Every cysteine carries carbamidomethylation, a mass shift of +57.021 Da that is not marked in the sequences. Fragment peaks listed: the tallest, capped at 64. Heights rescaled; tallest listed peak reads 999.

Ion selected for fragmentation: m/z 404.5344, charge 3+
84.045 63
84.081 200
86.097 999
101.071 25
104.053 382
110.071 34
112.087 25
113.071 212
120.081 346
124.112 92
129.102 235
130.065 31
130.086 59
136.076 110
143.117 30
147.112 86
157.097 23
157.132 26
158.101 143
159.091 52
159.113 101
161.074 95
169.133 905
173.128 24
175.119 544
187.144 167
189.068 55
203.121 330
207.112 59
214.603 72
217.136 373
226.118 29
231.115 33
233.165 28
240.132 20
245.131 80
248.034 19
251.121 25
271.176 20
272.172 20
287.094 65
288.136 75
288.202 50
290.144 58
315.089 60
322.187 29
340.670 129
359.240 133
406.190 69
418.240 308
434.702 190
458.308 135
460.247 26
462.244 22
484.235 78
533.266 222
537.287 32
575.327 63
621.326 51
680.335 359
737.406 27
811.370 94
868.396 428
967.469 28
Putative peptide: LMVGMFDKDR
Chance of being right: 0.99
Modifications: none; Chemical formula: C52H86N14O15S2; Monoisotopic mass: 1210.5839 Da; Share of listed intensity explained: 65%; Bond coverage: 8 of 9; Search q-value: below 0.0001; From protein: Peflin (DPMN_024587, A0A9D4LMS8); Neutral mass: 1210.581 Da; Order taken from the database: L1-M2
Ions assigned:
84.045 63 unknown
84.081 200 K-NH3 immonium
86.097 999 L/I immonium
101.071 25 unknown
104.053 382 M immonium
110.071 34 unknown
112.087 25 R-NH3 immonium
113.071 212 unknown
120.081 346 F immonium
124.112 92 unknown
129.102 235 VG-CO internal
130.065 31 unknown
130.086 59 unknown
136.076 110 unknown
143.117 30 unknown
147.112 86 unknown
157.097 23 VG internal
157.132 26 unknown
158.101 143 unknown
159.091 52 unknown
159.113 101 unknown
161.074 95 GM-CO internal
169.133 905 unknown
173.128 24 unknown
175.119 544 y1
187.144 167 unknown
189.068 55 GM internal
203.121 330 MV-CO internal
207.112 59 unknown
214.603 72 unknown
217.136 373 a2
226.118 29 unknown
231.115 33 MV internal
233.165 28 unknown
240.132 20 unknown
245.131 80 b2
248.034 19 unknown
251.121 25 unknown
271.176 20 unknown
272.172 20 unknown
287.094 65 unknown
288.136 75 MVG internal
288.202 50 unknown
290.144 58 y2
315.089 60 unknown
322.187 29 unknown
340.670 129 y5²⁺
359.240 133 unknown
406.190 69 y6²⁺
418.240 308 y3
434.702 190 y7²⁺
458.308 135 unknown
460.247 26 unknown
462.244 22 unknown
484.235 78 y8²⁺
533.266 222 y4
537.287 32 unknown
575.327 63 unknown
621.326 51 unknown
680.335 359 y5
737.406 27 unknown
811.370 94 y6
868.396 428 y7
967.469 28 y8

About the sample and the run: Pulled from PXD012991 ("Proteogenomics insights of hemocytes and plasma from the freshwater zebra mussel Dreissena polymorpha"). The biological source of the sample is Dreissena polymorpha. Protease used: trypsin. Data were collected on Q Exactive.